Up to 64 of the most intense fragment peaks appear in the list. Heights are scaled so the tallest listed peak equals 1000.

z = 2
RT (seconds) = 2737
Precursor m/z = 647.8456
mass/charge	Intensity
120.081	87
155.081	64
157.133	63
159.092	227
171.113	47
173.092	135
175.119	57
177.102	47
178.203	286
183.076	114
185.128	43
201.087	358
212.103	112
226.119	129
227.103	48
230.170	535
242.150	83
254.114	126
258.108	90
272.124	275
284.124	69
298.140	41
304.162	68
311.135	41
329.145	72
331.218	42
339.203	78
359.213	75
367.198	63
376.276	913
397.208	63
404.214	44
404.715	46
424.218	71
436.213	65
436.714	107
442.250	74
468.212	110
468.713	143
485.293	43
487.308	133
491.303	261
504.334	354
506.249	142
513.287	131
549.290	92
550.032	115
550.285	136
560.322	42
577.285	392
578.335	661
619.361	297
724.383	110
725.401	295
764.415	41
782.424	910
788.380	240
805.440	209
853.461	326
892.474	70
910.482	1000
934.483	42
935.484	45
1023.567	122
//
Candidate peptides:
* EAALGAGFSDK[TMT6plex] (0.99)
Modifications: a TMT 6/10/11-plex tag on K11; Molecular formula: C54[13C]4H92N13[15N]O19; Mass error: -0.1 ppm; Explained intensity: 59%; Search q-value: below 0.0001; Order not shown by the fragments: E1-A2
Ions assigned: 120.081: immonium F; 157.133: internal-AL-CO; 171.113: internal-LG; 173.092: a2; 183.076: b2-H2O; 185.128: internal-AL; 201.087: b2; 230.170: tag ion; 242.150: internal-ALG; 254.114: b3-H2O; 272.124: b3; 367.198: b4-H2O; 376.276: y1; 424.218: b5-H2O; 491.303: y2; 560.322: y3-H2O; 578.335: y3; 725.401: y4; 764.415: y5-H2O; 782.424: y5; 853.461: y6; 892.474: y7-H2O; 910.482: y7; 1023.567: y8

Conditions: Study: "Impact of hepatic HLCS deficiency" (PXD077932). The sample was sourced from Mus musculus. Sample conditions: run type: fraction series; material: liver; genotype: Hlcs floxed; time: 24 h fasted; tmt mix: eGFP-injected control and iCre-injected Hlcs liver knockout; fraction: 23. The protein sample was treated with trypsin for digestion. Fragmentation: HCD; instrument: Orbitrap Fusion Lumos.